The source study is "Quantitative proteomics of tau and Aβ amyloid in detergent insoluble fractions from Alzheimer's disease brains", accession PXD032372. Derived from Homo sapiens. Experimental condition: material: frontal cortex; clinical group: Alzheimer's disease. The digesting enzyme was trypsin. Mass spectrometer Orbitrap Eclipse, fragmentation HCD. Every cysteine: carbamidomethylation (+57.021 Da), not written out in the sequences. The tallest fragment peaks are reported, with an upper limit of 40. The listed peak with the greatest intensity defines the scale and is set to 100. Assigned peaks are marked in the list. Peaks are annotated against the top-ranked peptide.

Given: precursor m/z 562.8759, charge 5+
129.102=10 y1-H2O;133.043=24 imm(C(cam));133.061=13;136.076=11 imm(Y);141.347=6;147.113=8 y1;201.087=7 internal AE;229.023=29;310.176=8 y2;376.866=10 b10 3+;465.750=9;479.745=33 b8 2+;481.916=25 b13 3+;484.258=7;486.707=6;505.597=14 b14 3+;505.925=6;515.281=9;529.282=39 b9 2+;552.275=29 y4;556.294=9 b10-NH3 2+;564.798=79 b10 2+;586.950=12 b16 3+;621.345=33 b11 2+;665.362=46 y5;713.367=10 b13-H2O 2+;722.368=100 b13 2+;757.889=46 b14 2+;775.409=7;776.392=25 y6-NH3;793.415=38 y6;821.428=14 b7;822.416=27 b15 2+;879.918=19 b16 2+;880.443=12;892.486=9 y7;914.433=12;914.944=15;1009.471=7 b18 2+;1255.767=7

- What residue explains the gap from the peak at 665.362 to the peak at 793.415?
  The match is glutamine (Q): gap 128.053, residue mass 128.059.

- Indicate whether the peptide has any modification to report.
  None to report.

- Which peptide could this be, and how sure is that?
  RPTIESHHVAISDAEDCVQLNQYK (confident, 99%)

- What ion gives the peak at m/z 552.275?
  m/z 552.275 represents y4, namely the last 4 residues (NQYK), charge 1+.